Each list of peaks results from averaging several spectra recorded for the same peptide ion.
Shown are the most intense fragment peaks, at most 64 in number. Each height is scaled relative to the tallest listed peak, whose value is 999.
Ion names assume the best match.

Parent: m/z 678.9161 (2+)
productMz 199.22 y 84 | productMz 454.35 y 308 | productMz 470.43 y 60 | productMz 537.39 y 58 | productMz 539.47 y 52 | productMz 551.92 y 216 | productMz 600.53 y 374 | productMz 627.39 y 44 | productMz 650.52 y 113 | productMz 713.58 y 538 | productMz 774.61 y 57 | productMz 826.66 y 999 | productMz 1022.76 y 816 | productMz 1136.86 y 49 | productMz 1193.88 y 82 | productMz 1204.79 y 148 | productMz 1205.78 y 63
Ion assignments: 600.53: y5 | 713.58: y6 +I | 826.66: y7 +I | 1022.76: y9 +PV | 1136.86: y10 +N | 1193.88: y11 +G | 470.43: y4-NH3 | 627.39: b6-NH3
Candidate: YGNPVIILNLIK
Posterior probability: 0.99
Could also be: n/a
Chemical formula: C65H109N15O16
Calculated mass: 1355.8177 Da
Cleavages seen: 6 of 11

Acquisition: The origin of the sample is Zea mays. Fragmentation was done with HCD. Fragments were measured at unit resolution, so match them within 0.5 m/z.